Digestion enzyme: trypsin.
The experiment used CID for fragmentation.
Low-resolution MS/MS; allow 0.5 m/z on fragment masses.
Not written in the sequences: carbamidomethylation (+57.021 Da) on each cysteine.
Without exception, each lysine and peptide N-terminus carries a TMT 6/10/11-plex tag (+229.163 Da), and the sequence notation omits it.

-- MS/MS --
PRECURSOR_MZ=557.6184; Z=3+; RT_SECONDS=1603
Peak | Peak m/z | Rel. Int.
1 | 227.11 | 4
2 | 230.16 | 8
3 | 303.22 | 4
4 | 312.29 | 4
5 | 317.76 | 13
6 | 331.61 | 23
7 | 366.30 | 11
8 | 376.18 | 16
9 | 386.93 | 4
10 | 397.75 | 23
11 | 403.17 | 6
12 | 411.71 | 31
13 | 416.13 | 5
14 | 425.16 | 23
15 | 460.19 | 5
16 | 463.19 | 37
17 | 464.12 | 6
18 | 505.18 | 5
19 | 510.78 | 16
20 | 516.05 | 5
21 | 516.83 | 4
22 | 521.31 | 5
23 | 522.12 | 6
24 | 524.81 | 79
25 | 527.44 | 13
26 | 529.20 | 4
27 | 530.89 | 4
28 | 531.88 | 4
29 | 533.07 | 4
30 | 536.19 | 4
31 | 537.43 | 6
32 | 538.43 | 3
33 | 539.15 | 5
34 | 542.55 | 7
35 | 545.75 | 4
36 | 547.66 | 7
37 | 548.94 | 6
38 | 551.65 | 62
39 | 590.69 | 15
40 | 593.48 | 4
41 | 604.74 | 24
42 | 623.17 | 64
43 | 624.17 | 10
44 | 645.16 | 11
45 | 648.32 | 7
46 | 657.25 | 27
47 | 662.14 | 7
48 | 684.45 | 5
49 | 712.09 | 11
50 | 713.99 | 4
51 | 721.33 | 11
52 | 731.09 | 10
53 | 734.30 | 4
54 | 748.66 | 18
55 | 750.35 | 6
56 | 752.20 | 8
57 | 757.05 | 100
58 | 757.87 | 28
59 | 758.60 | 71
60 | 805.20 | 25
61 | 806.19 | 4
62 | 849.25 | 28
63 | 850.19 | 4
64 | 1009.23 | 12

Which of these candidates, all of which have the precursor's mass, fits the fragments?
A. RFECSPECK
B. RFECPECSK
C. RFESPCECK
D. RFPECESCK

The answer is B, RFECPECSK. Matched b and y fragment ions: 11 for A, 17 for B, 8 for C and 10 for D.

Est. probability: 0.99
Fragment annotation:
524.81,b6(2+)
623.17,y3
551.65,precursor-H2O(3+)
463.19,y2
411.71,b4(2+)
849.25,y5
805.20,b4-NH3
604.74,b7(2+)
425.16,y5(2+)
331.61,b3(2+)
376.18,y1
1009.23,y6
645.16,b3-NH3
624.17,y3 13C
752.20,y4
648.32,b8(2+)
464.12,y2 13C
460.19,b5(2+)
850.19,y5 13C
806.19,b4-NH3 13C